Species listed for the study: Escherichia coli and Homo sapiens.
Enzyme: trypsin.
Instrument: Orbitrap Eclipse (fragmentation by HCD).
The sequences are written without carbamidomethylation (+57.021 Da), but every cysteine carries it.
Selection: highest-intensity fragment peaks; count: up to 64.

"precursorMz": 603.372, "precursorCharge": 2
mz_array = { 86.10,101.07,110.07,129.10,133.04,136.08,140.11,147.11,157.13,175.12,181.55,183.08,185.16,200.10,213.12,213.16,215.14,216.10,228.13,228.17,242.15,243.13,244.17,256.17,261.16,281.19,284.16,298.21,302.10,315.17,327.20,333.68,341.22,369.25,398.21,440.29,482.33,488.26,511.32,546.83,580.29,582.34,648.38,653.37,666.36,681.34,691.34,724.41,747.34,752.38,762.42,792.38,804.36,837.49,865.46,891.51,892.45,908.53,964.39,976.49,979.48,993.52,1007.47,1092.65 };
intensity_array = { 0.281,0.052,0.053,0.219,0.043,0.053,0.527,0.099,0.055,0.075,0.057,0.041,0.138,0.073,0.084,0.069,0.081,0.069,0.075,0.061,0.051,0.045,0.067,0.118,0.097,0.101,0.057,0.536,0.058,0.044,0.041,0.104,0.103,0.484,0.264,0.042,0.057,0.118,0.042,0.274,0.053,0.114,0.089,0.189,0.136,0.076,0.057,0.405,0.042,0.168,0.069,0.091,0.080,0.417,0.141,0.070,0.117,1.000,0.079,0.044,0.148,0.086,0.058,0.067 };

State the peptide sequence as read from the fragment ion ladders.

Precursor record: m/z 603.372 | charge 2+ | neutral mass 1204.729 Da.

The y series goes from the C-terminus, and its starting value is water plus a proton (19.018):
y1 147.11: +128.09 = K
y2 261.16: +114.05 = N
y3 398.21: +137.05 = H
y 582.34: +184.13 = maybe A + L/I; order not shown
y 653.37: +71.03 = A
y 724.41: +71.04 = A
y 837.49: +113.08 = L/I
y 908.53: +71.04 = A
y 1092.65: +184.12 = maybe A + L/I; order not shown
Between the last y ion and the whole peptide (MH+): 113.09 = L/I

b ions read from the N-terminal end; the starting point is a proton (1.007):
b 298.21: +297.20 = a gap (residues unknown)
b 369.25: +71.04 = A
b 482.33: +113.08 = L/I

Result: L[184.12]ALAA[184.13]HNK, incomplete where a mass is shown. L is written for L/I.

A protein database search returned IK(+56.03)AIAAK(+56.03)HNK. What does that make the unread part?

184.12 = K(+56.03) (calculated 184.121)
184.13 = K(+56.03) (calculated 184.121)
Its calculated mass is 1204.729 Da, and the precursor gives 1204.729.

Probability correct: 0.90
Peak assignments:
y1+: 147.11
y2+: 261.16
y3+: 398.21
y4+: 582.34
y5+: 653.37
y6+: 724.41
y7+: 837.49
y8+: 908.53
y9+: 1092.65
y9++: 546.83
b2+: 298.21
b3+: 369.25
b4+: 482.33
y1-H2O+: 129.10
y8-NH3+: 891.51
b2-NH3+: 281.19
K(+56.03)A-CO internal: 228.17
K(+56.03)A internal: 256.17
AAK(+56.03) internal: 327.20
K(+56.03)AIA internal: 440.29
L/I immonium: 86.10
H immonium: 110.07